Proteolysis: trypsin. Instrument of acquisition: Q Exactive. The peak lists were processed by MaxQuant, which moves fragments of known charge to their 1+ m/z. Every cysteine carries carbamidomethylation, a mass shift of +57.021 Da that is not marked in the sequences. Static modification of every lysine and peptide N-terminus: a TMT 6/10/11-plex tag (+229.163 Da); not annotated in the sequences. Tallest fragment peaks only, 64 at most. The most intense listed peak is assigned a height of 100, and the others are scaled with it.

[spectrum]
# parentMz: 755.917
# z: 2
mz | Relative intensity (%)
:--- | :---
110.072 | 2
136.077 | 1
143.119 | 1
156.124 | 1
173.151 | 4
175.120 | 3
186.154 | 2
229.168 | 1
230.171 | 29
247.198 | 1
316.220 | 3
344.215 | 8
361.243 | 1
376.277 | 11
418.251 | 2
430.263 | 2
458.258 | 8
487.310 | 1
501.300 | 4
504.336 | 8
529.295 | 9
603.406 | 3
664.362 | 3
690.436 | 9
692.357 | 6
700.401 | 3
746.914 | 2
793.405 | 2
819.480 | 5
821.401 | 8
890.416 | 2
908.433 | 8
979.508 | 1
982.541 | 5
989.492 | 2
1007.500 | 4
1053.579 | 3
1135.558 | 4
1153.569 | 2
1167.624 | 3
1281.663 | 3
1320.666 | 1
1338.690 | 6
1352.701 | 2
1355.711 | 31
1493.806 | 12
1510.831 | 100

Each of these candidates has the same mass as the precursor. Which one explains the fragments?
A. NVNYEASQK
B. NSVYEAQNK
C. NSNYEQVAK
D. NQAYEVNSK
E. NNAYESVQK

Answer: E (NNAYESVQK). Matches among the b and y ions: 6 for A, 4 for B, 4 for C, 4 for D and 16 for E.

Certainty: high, 99%
Peak labels: 1510.83 -> parent | 230.17 -> cleaved tag | 376.28 -> y1 | 529.30 -> b3 | 690.44 -> y4 | 504.34 -> y2 | 821.40 -> b5 | 458.26 -> b2 | 908.43 -> b6 | 344.22 -> b1 | 692.36 -> b4 | 819.48 -> y5 | 982.54 -> y6 | 1007.50 -> b7 | 1135.56 -> b8 | 501.30 -> a3 | 1053.58 -> y7 | 664.36 -> a4 | 603.41 -> y3 | 316.22 -> a1 | 1167.62 -> y8 | 430.26 -> a2 | 890.42 -> b6-H2O | 793.41 -> a5 | 989.49 -> b7-H2O | 746.91 -> parent-H2O²⁺ | 136.08 -> Imm-Y | 979.51 -> a7 | 487.31 -> y2-NH3